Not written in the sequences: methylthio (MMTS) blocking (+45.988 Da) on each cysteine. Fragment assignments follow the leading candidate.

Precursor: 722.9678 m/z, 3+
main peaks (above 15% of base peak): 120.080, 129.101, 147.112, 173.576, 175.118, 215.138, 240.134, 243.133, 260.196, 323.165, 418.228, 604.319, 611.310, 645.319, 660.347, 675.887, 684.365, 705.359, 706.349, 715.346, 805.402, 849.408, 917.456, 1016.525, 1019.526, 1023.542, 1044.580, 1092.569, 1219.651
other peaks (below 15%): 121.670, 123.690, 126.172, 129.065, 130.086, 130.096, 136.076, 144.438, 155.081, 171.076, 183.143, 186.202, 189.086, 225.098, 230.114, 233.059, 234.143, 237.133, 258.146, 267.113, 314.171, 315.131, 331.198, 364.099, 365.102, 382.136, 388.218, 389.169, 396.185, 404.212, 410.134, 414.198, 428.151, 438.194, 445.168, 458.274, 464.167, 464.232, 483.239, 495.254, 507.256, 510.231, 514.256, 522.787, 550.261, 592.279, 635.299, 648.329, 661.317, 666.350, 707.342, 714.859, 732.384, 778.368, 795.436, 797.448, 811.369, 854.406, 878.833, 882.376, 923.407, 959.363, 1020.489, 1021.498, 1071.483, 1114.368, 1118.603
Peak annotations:
- y1-H2O, 129.10
- b2, 243.13
- y1, 147.11
- a2, 215.14
- y4, 418.23
- b3, 314.17
- imm Y, 136.08
- y9, 959.36
- y1-NH3, 130.09
- b10, 1071.48
- y3, 331.20
- y2, 234.14
Candidate: LEAVSHTSDMHCGYGDSPSK (confidence 90%)
Mods: only the fixed ones
Theoretical neutral mass: 2165.8816 Da
Precursor mass error: -0.0 ppm
Bond coverage: 8 of 19
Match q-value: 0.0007

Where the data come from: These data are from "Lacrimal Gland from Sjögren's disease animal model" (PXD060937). Sample: Mus musculus. Recorded for this sample: material: lacrimal gland; strain: NOR/LtJ (NOD-derived); health: Sjögren's disease model (dry eye); time: 38 weeks of age; extract: urea lysate, S-Trap tryptic digest. The enzyme used for digestion was trypsin. Measured on Orbitrap Fusion ETD (HCD).